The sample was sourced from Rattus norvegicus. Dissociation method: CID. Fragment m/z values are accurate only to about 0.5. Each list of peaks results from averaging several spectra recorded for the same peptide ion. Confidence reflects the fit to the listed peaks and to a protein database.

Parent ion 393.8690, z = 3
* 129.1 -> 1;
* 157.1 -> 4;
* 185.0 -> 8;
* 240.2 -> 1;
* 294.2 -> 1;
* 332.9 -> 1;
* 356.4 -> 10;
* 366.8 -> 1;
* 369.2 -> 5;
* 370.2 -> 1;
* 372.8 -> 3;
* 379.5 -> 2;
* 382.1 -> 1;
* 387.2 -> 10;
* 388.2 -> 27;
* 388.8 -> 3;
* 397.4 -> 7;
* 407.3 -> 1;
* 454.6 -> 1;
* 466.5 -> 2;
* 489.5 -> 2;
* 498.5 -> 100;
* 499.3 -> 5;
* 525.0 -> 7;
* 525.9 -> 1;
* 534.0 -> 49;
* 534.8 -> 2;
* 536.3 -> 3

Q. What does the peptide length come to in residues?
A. It contains 10 residues.

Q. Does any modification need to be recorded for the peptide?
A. Yes. On the peptide: oxidation on M9.

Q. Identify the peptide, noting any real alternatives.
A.
  LASDEKEIM[+15.9949]K (prob. 99%)

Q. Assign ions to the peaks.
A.
m/z 498.5: y8²⁺
m/z 534.0: y9²⁺
m/z 356.4: y9³⁺
m/z 387.2: b4 or b7²⁺
m/z 185.0: b2
m/z 397.4: y6²⁺
m/z 369.2: b4-H2O
m/z 157.1: a2
m/z 536.3: y4
m/z 370.2: b4-H2O 13C

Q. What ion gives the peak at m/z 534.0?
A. The peak at m/z 534.0 is y9²⁺: the last 9 residues (ASDEKEIMK), charge 2+.

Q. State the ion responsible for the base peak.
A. m/z 498.5 corresponds to y8²⁺, i.e. the last 8 residues (SDEKEIMK), charge 2+.